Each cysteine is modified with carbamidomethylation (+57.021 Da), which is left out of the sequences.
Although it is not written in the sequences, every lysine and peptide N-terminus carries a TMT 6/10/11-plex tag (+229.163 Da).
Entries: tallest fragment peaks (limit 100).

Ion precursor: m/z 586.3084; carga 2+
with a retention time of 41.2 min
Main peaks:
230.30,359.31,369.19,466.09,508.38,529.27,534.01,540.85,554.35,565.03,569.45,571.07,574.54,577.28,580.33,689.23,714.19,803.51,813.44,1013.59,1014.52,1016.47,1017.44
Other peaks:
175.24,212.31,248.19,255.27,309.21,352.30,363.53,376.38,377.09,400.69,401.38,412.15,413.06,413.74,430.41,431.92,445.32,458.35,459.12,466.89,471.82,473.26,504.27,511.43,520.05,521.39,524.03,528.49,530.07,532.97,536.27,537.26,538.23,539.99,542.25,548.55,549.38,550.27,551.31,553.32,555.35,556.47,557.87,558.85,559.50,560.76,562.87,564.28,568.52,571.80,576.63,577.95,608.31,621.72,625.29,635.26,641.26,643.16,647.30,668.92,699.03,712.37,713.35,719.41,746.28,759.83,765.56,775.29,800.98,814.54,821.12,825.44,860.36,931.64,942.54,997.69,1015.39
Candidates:
- EVACNPPR: very strong, 99%
PTMs: only the fixed ones | Calculated mass: 1170.6018 Da | Matched intensity: 23% | Backbone bonds with an ion: 6 of 7 | Source protein: TatD-related DNase (PAPYR_7304, A0ABQ8UGM0) | Position in protein: 398-405 | Organism: Paratrimastix pyriformis | Residues whose order the peaks leave open: none
Peak annotations: y1 at 175.24, y3 at 369.19, y5 at 643.16, y6 at 714.19, y7 at 813.44, b1 at 359.31, b2 at 458.35, b3 at 529.27, b4 at 689.23, b5 at 803.51, b3-18 at 511.43, parent-18(2+) at 577.28, b3+i at 530.07, y7+i at 814.54

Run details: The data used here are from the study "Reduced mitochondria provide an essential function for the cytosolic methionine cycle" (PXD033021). The analysed material came from Paratrimastix pyriformis. The protease used was trypsin. Instrument: Orbitrap Fusion, CID. Fragments were measured at unit resolution, so match them within 0.5 m/z.